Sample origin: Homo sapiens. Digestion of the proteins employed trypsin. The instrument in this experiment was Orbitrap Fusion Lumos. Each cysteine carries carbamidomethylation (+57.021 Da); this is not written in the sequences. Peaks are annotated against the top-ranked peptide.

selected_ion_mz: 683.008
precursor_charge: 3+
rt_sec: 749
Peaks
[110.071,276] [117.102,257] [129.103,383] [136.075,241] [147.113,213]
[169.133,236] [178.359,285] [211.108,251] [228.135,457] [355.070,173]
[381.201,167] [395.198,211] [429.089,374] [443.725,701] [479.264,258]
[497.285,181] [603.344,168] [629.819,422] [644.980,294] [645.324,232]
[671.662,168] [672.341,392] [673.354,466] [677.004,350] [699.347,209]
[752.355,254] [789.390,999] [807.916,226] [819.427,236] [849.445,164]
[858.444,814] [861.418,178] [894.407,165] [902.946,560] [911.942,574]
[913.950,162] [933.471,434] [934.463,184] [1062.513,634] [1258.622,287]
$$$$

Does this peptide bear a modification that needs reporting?
No, there is none to report.

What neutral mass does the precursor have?
Using (m/z − 1.00728) × 3, the mass is 2046.002 Da.

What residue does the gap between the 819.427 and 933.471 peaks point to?
With a residue mass of 114.043, asparagine (N) matches the gap of 114.044.

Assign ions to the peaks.
y1-H2O 129.103
Y immonium 136.075
y1 147.113
b6++ 395.198
b7++ 443.725
b4-H2O 479.264
b4 497.285
y5 603.344
y11++ 629.819
precursor-H2O+++ 677.004
b6 789.390
y7 819.427
y8 933.471
y9 1062.513
y11 1258.622

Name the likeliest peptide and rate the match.
RKPDYEPVENTDEAQKK
How sure: 0.99